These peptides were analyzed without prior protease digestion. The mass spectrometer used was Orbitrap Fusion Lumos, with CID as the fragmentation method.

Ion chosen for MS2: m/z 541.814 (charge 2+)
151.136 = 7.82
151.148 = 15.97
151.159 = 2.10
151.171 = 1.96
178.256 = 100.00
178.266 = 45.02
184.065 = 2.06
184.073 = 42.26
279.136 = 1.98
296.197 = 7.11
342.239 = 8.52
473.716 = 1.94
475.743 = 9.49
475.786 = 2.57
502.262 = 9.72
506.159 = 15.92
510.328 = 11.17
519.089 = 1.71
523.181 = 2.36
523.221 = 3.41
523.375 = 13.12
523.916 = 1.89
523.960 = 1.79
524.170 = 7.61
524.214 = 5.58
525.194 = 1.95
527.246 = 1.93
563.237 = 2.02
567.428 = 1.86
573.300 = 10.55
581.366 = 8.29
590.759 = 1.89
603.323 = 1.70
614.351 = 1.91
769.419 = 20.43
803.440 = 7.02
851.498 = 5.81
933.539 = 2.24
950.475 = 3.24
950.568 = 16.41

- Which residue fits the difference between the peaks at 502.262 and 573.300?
  Measured gap 71.038 versus residue mass 71.037: a match to alanine (A).

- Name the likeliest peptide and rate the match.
  VTLPVAGNVVN
ID confidence: 99%

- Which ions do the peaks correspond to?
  {"502.262": "y5", "573.300": "y6", "769.419": "y8", "510.328": "b5", "581.366": "b6", "851.498": "b9", "950.568": "b10", "296.197": "b3-18", "933.539": "b10-17"}

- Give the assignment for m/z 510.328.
  mz=510.328; ion=b5; description=the first 5 residues (VTLPV), charge 1+